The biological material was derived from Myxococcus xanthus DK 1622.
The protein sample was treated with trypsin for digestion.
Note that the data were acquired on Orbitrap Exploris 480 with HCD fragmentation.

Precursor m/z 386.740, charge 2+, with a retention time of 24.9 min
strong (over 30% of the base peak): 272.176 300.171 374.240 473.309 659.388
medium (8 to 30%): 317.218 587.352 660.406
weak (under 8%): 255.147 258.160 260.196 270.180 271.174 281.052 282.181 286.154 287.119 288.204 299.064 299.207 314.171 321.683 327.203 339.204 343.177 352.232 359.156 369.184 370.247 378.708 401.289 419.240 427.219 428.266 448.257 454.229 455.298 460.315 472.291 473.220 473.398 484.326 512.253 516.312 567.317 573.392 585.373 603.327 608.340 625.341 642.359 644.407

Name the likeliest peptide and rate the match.
LWVGLGK
ID confidence: 95%

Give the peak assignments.
| m/z | ion |
|---|---|
| 317.218 | y(3) |
| 374.240 | y(4) |
| 473.309 | y(5) |
| 659.388 | y(6) |
| 300.171 | b(2) |
| 299.207 | y(3)-H2O |
| 642.359 | y(6)-NH3 |
| 321.683 | y(6)-NH3(2+) |
| 272.176 | a(2) |
| 258.160 | int. WV-CO |
| 270.180 | int. VGL |
| 286.154 | int. WV |
| 327.203 | int. VGLG |
| 343.177 | int. WVG |

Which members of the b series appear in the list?
b2.